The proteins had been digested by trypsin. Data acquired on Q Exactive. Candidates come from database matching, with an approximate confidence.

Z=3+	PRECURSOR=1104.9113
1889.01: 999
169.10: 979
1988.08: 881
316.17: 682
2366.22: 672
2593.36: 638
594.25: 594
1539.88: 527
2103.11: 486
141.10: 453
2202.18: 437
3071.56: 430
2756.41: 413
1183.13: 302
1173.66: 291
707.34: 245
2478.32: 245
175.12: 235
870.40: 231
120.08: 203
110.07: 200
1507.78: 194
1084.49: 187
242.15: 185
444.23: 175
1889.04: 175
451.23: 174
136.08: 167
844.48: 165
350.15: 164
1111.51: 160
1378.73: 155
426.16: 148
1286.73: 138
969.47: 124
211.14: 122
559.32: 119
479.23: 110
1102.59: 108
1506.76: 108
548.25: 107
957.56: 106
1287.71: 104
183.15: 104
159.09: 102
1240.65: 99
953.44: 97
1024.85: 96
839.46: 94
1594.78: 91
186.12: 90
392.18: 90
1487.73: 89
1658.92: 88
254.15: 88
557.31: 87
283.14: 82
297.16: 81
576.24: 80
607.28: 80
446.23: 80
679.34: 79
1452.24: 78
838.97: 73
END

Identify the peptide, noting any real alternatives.
GAIPAFYDLYVDVPDHPGVISEITAILAAER
Posterior probability: 99%
Next best: n/a

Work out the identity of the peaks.
immonium H = 110.07 | immonium F = 120.08 | immonium Y = 136.08 | internal PA-CO = 141.10 | internal PA = 169.10 | y1 = 175.12 | internal IP-CO = 183.15 | internal IP = 211.14 | b3 = 242.15 | internal PGV = 254.15 | internal PAF = 316.17 | internal PDH = 350.15 | internal YDL = 392.18 | internal FYD = 426.16 | y4 = 446.23 | internal PAFY = 479.23 | b6 = 557.31 | y5 = 559.32 | internal PAFYD = 594.25 | internal PAFYDL = 707.34 | y16++ = 838.97 | y16++ isotope = 839.46 | y8 = 844.48 | y9 = 957.56 | y11 = 1173.66 | y22++ = 1183.13 | y12 = 1286.73 | y25++ = 1378.73 | y26++ = 1452.24 | y15 = 1539.88 | y16-H2O = 1658.92 | y18 = 1889.01 | y19 = 1988.08 | y20 = 2103.11 | y21 = 2202.18 | y23 = 2478.32 | y24 = 2593.36 | y25 = 2756.41 | y28 = 3071.56